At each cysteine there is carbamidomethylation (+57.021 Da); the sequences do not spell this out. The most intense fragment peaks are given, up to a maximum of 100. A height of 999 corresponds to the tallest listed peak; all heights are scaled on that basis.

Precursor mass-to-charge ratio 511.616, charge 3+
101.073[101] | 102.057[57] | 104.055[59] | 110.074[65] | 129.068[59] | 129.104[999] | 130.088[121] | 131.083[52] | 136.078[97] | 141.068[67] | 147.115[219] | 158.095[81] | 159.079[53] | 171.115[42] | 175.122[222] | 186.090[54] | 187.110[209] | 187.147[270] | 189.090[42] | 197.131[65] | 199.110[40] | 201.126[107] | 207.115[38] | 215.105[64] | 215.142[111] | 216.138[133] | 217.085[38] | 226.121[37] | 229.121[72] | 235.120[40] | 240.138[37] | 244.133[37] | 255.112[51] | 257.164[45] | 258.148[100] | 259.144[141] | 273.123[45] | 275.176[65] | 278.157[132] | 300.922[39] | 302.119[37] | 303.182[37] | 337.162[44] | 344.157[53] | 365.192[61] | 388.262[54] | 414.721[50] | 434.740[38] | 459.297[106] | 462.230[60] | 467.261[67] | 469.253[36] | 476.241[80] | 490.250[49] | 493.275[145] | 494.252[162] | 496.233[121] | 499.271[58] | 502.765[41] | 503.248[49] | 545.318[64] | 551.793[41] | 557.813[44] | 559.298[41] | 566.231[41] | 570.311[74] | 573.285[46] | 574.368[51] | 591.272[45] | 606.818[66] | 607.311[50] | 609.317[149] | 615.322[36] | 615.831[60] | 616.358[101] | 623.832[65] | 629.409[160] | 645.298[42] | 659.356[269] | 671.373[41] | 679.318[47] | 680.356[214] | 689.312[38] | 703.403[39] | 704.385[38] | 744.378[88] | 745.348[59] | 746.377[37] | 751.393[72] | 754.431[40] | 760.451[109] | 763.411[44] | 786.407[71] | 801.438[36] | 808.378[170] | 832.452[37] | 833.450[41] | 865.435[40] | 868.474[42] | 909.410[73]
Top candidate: SKADQDKMGIALQK (99%)
Calculated mass: 1531.8028 Da; Cleavages seen: 9 of 13; Order not shown by the fragments: S1-K2, D4-D6, G9-I10
Labelled peaks: [(101.073, "Q immonium"), (104.055, "M immonium"), (129.104, "y(1)-H2O"), (130.088, "y(1)-NH3"), (147.115, "y(1)"), (199.110, "b(2)-NH3"), (216.138, "b(2)"), (257.164, "y(2)-H2O"), (258.148, "y(2)-NH3"), (275.176, "y(2)"), (388.262, "y(3)"), (459.297, "y(4)"), (557.813, "y(10)-NH3(2+)"), (615.322, "y(11)-NH3(2+)"), (623.832, "y(11)(2+)"), (629.409, "y(6)"), (645.298, "b(6)"), (659.356, "y(12)(2+)"), (760.451, "y(7)")]
Probably mixed in: GTNAALMM[+15.9949]AK (2+, m/z 512.26): b(2) 159.079, b(3) 273.123, y(3) 365.192, y(4) 496.233, y(5) 609.317, y(6) 680.356, y(7) 751.393, y(8) 865.435

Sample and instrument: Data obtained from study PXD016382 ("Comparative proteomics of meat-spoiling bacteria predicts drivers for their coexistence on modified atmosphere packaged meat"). Sample conditions: material: bacterial cells; medium: meat simulation medium; time: exponential growth phase. Digestion of the proteins employed trypsin. MS2 spectra: HCD, acquired on Q Exactive HF-X.